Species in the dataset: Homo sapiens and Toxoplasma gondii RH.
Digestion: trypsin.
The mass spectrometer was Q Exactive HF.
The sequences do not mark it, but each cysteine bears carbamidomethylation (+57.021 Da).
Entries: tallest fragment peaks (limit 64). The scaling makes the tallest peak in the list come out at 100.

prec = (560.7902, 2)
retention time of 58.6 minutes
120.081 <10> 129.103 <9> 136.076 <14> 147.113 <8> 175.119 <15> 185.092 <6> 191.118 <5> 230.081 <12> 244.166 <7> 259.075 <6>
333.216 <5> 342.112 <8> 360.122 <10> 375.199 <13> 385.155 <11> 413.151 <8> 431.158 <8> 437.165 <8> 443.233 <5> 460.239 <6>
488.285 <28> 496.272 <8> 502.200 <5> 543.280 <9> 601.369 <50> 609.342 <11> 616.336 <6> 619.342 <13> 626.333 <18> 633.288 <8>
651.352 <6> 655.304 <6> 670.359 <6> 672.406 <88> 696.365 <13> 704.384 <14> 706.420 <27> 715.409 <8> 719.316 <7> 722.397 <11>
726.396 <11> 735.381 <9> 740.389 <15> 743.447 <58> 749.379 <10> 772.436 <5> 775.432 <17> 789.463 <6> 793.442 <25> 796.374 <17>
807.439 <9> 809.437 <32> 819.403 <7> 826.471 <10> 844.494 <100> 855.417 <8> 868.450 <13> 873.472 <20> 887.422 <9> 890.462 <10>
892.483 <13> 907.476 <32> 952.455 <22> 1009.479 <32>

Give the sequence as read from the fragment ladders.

Precursor: m/z 560.7902; charge: 2+; neutral mass: 1119.566 Da.

y series, C-terminal residue first, counted from water plus a proton (19.018):
y1 175.119: +156.101 = R
y3 375.199: +200.080 = possibly A + E
y4 488.285: +113.086 = L/I
y5 601.369: +113.084 = L/I
y6 672.406: +71.037 = A
y7 743.447: +71.041 = A
y8 844.494: +101.047 = T
Intact peptide (MH+) less the final y ion: 276.08 = possibly E + M(+15.99)

The steps fix [276.08 Da]TAALL[200.080 Da]R, where a mass stands for residues that they leave open. Each L may be isoleucine.

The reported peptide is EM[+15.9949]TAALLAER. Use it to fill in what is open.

276.08 Da is EM[+15.9949], whose residues add up to 276.078.
200.080 Da is AE, whose residues add up to 200.080.
Whole peptide: calculated 1119.559 Da, measured 1119.566.

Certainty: very strong
Peak labels: [(175.119, "y1"), (375.199, "y3"), (488.285, "y4"), (601.369, "y5"), (672.406, "y6"), (743.447, "y7"), (844.494, "y8"), (496.272, "y9 2+"), (633.288, "b6"), (826.471, "y8-H2O"), (259.075, "b2-H2O"), (360.122, "b3-H2O"), (431.158, "b4-H2O"), (502.200, "b5-H2O")]